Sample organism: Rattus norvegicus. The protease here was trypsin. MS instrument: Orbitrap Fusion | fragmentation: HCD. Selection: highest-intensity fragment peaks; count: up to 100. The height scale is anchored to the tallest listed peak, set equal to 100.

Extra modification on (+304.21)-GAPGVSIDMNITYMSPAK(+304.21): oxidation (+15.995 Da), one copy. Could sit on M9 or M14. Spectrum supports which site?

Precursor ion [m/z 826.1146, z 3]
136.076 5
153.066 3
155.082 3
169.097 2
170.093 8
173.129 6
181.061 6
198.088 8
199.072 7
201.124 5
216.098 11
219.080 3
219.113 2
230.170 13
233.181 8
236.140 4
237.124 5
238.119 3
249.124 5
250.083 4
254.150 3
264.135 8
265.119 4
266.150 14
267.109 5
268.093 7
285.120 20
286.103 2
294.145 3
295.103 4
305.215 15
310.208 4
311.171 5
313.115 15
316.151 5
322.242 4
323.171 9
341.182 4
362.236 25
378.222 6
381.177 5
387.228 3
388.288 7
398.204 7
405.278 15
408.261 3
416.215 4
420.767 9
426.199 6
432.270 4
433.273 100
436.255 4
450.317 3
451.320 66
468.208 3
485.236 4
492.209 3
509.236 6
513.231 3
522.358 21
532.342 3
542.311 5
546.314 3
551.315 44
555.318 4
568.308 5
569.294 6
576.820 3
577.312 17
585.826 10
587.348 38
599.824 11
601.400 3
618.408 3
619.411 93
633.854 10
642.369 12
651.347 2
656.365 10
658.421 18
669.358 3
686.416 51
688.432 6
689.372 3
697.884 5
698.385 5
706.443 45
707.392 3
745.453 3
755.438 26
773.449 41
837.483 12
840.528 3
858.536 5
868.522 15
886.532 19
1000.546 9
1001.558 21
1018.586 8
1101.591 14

y5+ at 837.483, y6+ at 1000.546 and y7+ at 1101.591 can be matched with the modification on M9, but not with it on M14. The peptide is (+304.21)-GAPGVSIDM(+15.99)NITYMSPAK(+304.21); the site is M9.

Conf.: 0.90
Identified fragments: 433.273 b2+, 619.411 y3+, 451.320 y1+, 686.416 b5+, 706.443 y4+, 773.449 b6+, 587.348 b4+, 755.438 b6-H2O+, 362.236 b1+, 522.358 y2+, 1001.558 b8+, 886.532 b7+, 658.421 a5+, 868.522 b7-H2O+, 305.215 tag ion, 405.278 a2+, 1101.591 y7+, 837.483 y5+, 1000.546 y6+, 688.432 y4-H2O+, 173.129 int SI-CO, 569.294 int PGVSID, 316.151 int SID, 237.124 int TY-CO, 858.536 a7+, 136.076 Imm-Y, 201.124 int SI, 310.208 y3++, 265.119 int TY, 341.182 int PGVS, 155.082 int PG, 254.150 int PGV, 601.400 y3-H2O+, 745.453 a6+, 219.080 int MS, 169.097 int AP